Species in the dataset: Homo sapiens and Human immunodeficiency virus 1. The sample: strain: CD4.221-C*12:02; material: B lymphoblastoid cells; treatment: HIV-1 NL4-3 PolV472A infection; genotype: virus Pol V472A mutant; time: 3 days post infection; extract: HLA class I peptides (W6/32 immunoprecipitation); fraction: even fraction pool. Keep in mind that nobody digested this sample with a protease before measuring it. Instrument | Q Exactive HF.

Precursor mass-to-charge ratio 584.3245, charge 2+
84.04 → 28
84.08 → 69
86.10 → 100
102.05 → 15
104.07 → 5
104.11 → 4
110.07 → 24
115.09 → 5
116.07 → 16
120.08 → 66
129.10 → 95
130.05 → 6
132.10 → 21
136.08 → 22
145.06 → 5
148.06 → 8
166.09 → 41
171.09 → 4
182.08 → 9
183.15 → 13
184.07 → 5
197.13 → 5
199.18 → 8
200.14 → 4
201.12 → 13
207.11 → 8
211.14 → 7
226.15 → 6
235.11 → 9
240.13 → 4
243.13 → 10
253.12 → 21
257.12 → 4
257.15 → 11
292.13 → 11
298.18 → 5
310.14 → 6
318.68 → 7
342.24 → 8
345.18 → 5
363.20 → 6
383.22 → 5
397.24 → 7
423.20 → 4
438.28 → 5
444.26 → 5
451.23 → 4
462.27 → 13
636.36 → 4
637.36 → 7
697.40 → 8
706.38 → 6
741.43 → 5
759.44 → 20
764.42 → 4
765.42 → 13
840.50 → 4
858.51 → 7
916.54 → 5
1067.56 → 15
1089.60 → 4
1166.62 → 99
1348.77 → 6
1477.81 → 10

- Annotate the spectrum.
  Imm-K-NH3 84.08, Imm-L/I 86.10, Imm-F 120.08, y1 166.09, a2 207.11, b2 235.11, y2 253.12, y3-H2O 292.13, int(PSL) 298.18, y3 310.14, b3 363.20, int(VPSL) 397.24, b4-H2O 444.26, b4 462.27, y7 706.38, b7-H2O 741.43, b7 759.44, b8-H2O 840.50, b8 858.51

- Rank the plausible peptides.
  1. FSKVPSLVGSF (99%)

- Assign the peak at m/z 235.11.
  At m/z 235.11: b2, corresponding to the first 2 residues (FS), charge 1+.

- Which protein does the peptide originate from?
  Glutathione S-transferase omega-1 (GSTO1, P78417, Homo sapiens), residues 120 to 130.